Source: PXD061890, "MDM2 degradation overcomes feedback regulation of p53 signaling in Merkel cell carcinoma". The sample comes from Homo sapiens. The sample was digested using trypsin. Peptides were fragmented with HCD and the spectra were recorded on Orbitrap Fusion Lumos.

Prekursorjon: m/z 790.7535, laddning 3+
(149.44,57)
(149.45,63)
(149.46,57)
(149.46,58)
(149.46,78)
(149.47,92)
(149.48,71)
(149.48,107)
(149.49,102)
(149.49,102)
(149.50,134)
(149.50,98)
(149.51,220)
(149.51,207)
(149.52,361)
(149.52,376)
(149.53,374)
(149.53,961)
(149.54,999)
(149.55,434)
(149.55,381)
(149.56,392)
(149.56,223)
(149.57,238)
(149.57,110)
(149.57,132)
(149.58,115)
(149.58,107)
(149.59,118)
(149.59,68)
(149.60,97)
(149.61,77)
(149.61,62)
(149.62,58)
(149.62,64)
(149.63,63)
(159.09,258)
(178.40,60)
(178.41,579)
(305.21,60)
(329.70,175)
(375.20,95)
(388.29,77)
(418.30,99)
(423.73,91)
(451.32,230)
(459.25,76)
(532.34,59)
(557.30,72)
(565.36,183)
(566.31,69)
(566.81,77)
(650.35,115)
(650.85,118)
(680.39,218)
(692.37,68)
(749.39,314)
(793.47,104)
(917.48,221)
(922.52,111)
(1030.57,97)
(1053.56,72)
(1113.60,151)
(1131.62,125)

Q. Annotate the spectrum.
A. 451.32 [y1 +K[+304.2071]], 565.36 [y2 +N], 680.39 [y3 +D], 793.47 [y4 +I], 922.52 [y5 +E], 1053.56 [y6 +M], 418.30 [b1 +[+304.2071]-I], 532.34 [b2 +N], 692.37 [b3 +C[+57.0215]], 749.39 [b4 +G], 917.48 [b6 +PA], 1030.57 [b7 +L], 1131.62 [b8 +T], 1113.60 [b8-H2O], 159.09 [immonium W], 305.21 [whole tag]

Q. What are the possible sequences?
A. {"[+304.2071]-INC[+57.0215]GPALTWMEIDNK[+304.2071]": 0.99}

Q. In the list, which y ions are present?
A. y1, y2, y3, y4, y5 and y6.

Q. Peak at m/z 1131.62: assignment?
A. m/z 1131.62, ion b8, the first 8 residues (INCGPALT), charge 1+.

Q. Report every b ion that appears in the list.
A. b1, b2, b3, b4, b6, b7 and b8.

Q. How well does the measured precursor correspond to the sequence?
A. The calculated value is m/z 790.7529, and the resulting error is +0.8 ppm.